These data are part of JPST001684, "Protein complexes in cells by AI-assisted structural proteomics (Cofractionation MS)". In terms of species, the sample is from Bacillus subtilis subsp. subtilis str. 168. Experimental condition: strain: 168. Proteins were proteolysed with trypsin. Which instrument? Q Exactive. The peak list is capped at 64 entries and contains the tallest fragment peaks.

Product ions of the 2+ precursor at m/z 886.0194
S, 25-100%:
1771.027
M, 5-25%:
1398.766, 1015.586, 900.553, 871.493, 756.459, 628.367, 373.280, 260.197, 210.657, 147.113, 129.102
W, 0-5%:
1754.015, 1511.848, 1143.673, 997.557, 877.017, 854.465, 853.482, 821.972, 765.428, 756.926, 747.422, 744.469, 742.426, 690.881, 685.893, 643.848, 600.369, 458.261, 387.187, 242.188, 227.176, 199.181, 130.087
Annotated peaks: 147.113 (y1 +K); 260.197 (y2 +I); 373.280 (y3 +L); 744.469 (y7); 900.553 (y9 +GV); 1015.586 (y10 +N(+0.98)); 1143.673 (y11 +K); 765.428 (y15²⁺); 821.972 (y16²⁺ +L); 242.188 (b2 +KL); 458.261 (b4 +SE); 628.367 (b6 +GI); 756.459 (b7 +K); 871.493 (b8 +N(+0.98)); 1398.766 (b14); 1511.848 (b15 +L); 129.102 (y1-H2O); 130.087 (y1-NH3); 997.557 (y10-H2O); 756.926 (y15-NH3²⁺); 853.482 (b8-H2O); 854.465 (b8-NH3); 690.881 (b14-H2O²⁺); 747.422 (b15-H2O²⁺); 600.369 (a6); 877.017 (precursor-H2O²⁺); 1771.027 (precursor); 199.181 (int IL-CO); 227.176 (int IL); 387.187 (int LSEG)
Leading candidate: KLSEGIKN(+0.98)GVGNSILIK
Match confidence: high
Modifications: deamidation on N8
Molecular formula: C78H139N21O25
Explained intensity: 94%
Backbone bonds with an ion: 10 of 16
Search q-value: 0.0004
Taxon: Bacillus subtilis
Observed mass: 1770.024 Da